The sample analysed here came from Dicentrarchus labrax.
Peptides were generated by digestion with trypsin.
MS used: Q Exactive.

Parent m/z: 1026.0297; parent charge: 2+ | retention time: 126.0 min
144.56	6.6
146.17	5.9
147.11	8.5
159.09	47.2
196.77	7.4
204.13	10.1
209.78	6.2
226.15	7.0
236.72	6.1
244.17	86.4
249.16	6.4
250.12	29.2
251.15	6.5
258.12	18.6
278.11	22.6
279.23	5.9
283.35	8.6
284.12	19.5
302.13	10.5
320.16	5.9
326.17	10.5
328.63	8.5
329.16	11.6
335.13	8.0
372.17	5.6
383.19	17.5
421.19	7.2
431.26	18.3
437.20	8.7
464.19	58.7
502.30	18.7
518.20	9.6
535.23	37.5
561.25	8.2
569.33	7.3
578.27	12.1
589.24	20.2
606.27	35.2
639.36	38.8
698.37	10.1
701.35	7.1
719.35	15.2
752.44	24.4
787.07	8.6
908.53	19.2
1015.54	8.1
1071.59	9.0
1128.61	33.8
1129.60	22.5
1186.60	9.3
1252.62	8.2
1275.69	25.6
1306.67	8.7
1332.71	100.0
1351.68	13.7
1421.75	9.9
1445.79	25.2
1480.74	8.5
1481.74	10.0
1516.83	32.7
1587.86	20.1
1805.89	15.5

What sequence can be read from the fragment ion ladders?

Precursor neutral mass is 2050.045 Da (m/z 1026.0297, charge state 2+).

Take water plus a proton (19.018) as the start and read the y series from the C-terminus:
y1 147.11: +128.09 = K
y2 204.13: +57.02 = G
y ion 431.26: +227.13 = a gap that could be A + R, or L/I + N, or Q + V
y ion 502.30: +71.04 = A
y ion 639.36: +137.06 = H
y ion 752.44: +113.08 = L/I
y ion 908.53: +156.09 = a gap that could be R, or G + V
y ion 1071.59: +163.06 = Y
y ion 1128.61: +57.02 = G
y ion 1275.69: +147.08 = F
y ion 1332.71: +57.02 = G
y ion 1445.79: +113.08 = L/I
y ion 1516.83: +71.04 = A
y ion 1587.86: +71.03 = A
Beyond the last y ion, up to the whole peptide (MH+): 463.19 = a gap of unknown composition

b series read N-terminus first; origin at a proton (1.007):
b2 278.11: +277.10 = a gap that could be N + Y
b3 464.19: +186.08 = W
b4 535.23: +71.04 = A
b5 606.27: +71.04 = A
b6 719.35: +113.08 = L/I

These steps get as far as [277.10]WAALGFGY[156.09]LHA[227.13]GK, leaving the gaps open. Mass does not tell L from I, so L stands for either.

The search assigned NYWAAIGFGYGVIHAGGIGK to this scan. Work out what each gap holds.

277.10: NY, 277.106 by calculation
156.09: GV, 156.090 by calculation
227.13: GGI, 227.127 by calculation
The peptide's calculated mass is 2050.042 Da.

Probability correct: 99%
Peak identities: 147.11 (y1), 159.09 (immonium W), 204.13 (y2), 250.12 (a2), 251.15 (int IH), 258.12 (int WA), 278.11 (b2), 320.16 (int YGV), 329.16 (int WAA), 421.19 (int YWA), 431.26 (y5), 464.19 (b3), 502.30 (y6), 518.20 (b4-NH3), 535.23 (b4), 578.27 (a5), 589.24 (b5-NH3), 606.27 (b5), 639.36 (y7), 701.35 (b6-H2O), 719.35 (b6), 752.44 (y8), 908.53 (y10), 1071.59 (y11), 1128.61 (y12), 1275.69 (y13), 1332.71 (y14), 1445.79 (y15), 1516.83 (y16), 1587.86 (y17)